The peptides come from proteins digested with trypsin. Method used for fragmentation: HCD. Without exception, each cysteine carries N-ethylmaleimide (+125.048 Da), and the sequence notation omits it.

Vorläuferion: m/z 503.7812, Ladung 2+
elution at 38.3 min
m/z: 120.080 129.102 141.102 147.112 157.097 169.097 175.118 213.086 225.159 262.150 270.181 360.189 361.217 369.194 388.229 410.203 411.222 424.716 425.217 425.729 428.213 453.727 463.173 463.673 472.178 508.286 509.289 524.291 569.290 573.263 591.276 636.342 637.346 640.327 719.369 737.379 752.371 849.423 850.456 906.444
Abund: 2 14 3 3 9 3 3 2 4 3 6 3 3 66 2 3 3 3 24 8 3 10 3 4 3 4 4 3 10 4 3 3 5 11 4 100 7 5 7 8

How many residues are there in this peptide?
Length: 10 residues.

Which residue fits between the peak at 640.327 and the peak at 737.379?
The separation is 97.052, consistent with proline (P) at residue mass 97.053.

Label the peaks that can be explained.
147.11 (y1); 411.22 (y3); 569.29 (y5); 640.33 (y6); 737.38 (y7); 369.19 (y7^2+); 850.46 (y8); 157.10 (b2); 270.18 (b3); 719.37 (y7-H2O); 360.19 (y7-H2O^2+); 129.10 (a2); 141.10 (int(PA-CO)); 169.10 (int(PA)); 428.21 (int(PASAT)); 591.28 (int(PASATY))

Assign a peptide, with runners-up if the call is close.
GVIPASATYK
Match probability: 0.99

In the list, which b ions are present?
b2 and b3.

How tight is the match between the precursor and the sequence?
m/z (calc) = 503.7820; error = -1.6 ppm.

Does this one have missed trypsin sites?
Count: 0.